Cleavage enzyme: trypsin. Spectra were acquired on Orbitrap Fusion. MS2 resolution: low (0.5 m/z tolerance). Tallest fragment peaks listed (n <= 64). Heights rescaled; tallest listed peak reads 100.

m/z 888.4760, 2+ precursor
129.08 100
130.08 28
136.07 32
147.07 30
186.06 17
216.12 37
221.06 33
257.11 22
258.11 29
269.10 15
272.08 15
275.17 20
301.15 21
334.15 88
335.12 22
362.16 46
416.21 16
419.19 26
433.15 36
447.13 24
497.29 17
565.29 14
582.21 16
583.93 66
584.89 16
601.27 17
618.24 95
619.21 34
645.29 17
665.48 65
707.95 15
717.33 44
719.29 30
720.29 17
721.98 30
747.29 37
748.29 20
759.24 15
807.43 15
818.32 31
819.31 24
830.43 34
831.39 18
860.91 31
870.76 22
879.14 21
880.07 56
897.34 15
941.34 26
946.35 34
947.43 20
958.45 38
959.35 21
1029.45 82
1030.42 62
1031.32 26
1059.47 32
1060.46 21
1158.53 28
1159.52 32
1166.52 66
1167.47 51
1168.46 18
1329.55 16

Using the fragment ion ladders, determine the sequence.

Precursor (2+) at m/z 888.4760: neutral mass 1774.937 Da.

y series, C-terminal residue first, counted from water plus a proton (19.018):
y1 147.07: +128.05 = K/Q
y2 275.17: +128.10 = K/Q
y3 362.16: +86.99 = S
y4 433.15: +70.99 = A
y6 618.24: +185.09 = tentatively A + N, or G + K/Q, order unknown
y7 717.33: +99.09 = V
y8 830.43: +113.10 = L/I
y9 958.45: +128.02 = K/Q
y10 1029.45: +71.00 = A
y11 1166.52: +137.07 = H
y12 1329.55: +163.03 = Y
Mass difference, last y ion to MH+: 446.39 = a gap (residues unknown)

From a start of one proton (1.007), the b ions read from the N-terminal end:
b2 221.06: +220.05 = tentatively G + Y, order unknown
b3 334.15: +113.09 = L/I
b4 447.13: +112.98 = L/I
b6 747.29: +300.16 = tentatively H + Y, or N + W, order unknown
b7 818.32: +71.03 = A
b8 946.35: +128.03 = K/Q
b9 1059.47: +113.12 = L/I
b10 1158.53: +99.06 = V

From these steps alone: <gap 220.05>LLYHA(K/Q)LV<gap 185.09>AS(K/Q)(K/Q). Each L may be isoleucine.

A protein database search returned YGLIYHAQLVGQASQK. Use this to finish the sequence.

The gap of 220.05 is YG, calculated 220.085.
The gap of 185.09 is GQ, calculated 185.080.
Total: 1774.937 Da calculated, 1774.937 Da from the precursor.

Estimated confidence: 0.99
What each peak is: 129.08 is y1-H2O; 147.07 is y1; 221.06 is b2; 257.11 is y2-H2O; 258.11 is y2-NH3; 275.17 is y2; 334.15 is b3; 362.16 is y3; 416.21 is y4-NH3 or y8++; 419.19 is a4; 433.15 is y4; 447.13 is b4; 582.21 is a5; 583.93 is y11++; 601.27 is y6-NH3; 618.24 is y6; 619.21 is y6 isotope; 665.48 is y12++; 707.95 is b13++; 717.33 is y7; 719.29 is a6; 721.98 is y13++; 747.29 is b6; 748.29 is b6 isotope; 818.32 is b7; 830.43 is y8; 831.39 is y8 isotope; 941.34 is y9-NH3; 946.35 is b8; 947.43 is b8 isotope; 958.45 is y9; 959.35 is y9 isotope; 1029.45 is y10; 1030.42 is y10 isotope; 1059.47 is b9; 1060.46 is b9 isotope; 1158.53 is b10; 1166.52 is y11; 1167.47 is y11 isotope; 1329.55 is y12